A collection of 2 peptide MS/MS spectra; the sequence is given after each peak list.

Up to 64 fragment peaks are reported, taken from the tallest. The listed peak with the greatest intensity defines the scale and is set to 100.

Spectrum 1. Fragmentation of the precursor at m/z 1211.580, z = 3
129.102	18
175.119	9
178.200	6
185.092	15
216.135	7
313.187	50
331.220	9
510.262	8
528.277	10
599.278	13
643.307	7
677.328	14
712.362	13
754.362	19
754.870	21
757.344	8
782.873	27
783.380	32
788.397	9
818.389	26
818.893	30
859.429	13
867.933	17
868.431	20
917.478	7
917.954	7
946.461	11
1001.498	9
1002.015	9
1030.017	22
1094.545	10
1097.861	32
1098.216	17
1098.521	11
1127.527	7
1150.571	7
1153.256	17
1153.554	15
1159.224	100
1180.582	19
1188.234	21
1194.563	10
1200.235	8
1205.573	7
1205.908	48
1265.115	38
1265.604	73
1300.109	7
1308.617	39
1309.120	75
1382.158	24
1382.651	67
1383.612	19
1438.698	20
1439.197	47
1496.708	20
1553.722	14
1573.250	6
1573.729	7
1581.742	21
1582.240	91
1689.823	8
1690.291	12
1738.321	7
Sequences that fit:
* ASPSKGNDLFSPDEEGPAVVAGPGPGPGGAEGAAEERR, probability 90%
PTMs: none
Fragment assignments: 175.119 = y1 | 313.187 = internal-PSK | 331.220 = y2 | 510.262 = b6-H2O | 528.277 = b6 | 599.278 = internal-PSKGND | 643.307 = y5-NH3 | 677.328 = y14++ | 754.362 = y16++ | 754.870 = y16++ 13C | 757.344 = b8 | 782.873 = y17++ | 783.380 = y17++ 13C | 788.397 = y7 | 818.389 = y18++ | 818.893 = y18++ 13C | 859.429 = y19-NH3++ | 867.933 = y19++ | 868.431 = y19++ 13C | 917.478 = y20++ | 1001.498 = y22++ | 1030.017 = y23++ | 1094.545 = y24++ | 1205.573 = precursor-H2O+++ | 1205.908 = precursor-NH3+++ | 1265.115 = y27++ | 1300.109 = y28-NH3++ | 1308.617 = y28++ | 1309.120 = y28++ 13C | 1382.158 = y29++ | 1382.651 = y29++ 13C | 1438.698 = y30++ | 1439.197 = y30++ 13C | 1573.250 = y33-NH3++ | 1581.742 = y33++

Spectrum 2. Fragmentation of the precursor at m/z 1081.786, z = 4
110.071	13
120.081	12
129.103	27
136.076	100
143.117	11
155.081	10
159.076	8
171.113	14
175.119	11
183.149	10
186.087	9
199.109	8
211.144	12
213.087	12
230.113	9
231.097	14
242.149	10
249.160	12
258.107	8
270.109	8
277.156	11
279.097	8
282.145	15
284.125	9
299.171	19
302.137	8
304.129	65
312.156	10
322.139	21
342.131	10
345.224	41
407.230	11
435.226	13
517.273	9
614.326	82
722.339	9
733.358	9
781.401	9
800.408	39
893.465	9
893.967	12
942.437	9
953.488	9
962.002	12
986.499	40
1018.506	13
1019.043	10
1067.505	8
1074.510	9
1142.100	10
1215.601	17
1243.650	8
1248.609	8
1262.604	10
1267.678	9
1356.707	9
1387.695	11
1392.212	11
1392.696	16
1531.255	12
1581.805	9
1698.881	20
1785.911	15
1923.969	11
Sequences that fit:
* GTYLQGLETEATYDAATQEFVIHSPTLTATKWWPGDLGR, probability 90%
PTMs: none
Fragment assignments: 110.071 = Imm-H | 120.081 = Imm-F | 136.076 = Imm-Y | 143.117 = internal-GL-CO | 155.081 = internal-PG | 159.076 = b2 | 171.113 = internal-GL | 175.119 = y1 | 186.087 = internal-QG | 199.109 = internal-PT | 213.087 = internal-ET-H2O | 230.113 = internal-TQ | 231.097 = internal-ET | 242.149 = internal-LQ | 249.160 = internal-YL-CO | 258.107 = internal-QE | 270.109 = internal-PGD | 277.156 = internal-YL | 279.097 = internal-YD | 284.125 = internal-TEA-H2O | 299.171 = internal-LQG | 302.137 = internal-TEA | 304.129 = b3-H2O | 322.139 = b3 | 345.224 = y3 | 407.230 = a4 | 435.226 = b4 | 517.273 = y5 | 614.326 = y6 | 800.408 = y7 | 893.465 = y16++ | 893.967 = y16++ 13C | 953.488 = y17-NH3++ | 962.002 = y17++ | 986.499 = y8 | 1074.510 = b10-H2O | 1387.695 = y12 | 1698.881 = y15 | 1785.911 = y16 | 1923.969 = b35-H2O++

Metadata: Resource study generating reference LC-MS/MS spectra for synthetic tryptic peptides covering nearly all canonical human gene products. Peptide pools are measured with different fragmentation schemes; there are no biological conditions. The sample: run type: standard. Ion dissociation was performed by HCD. Sample: chemically synthesised peptides.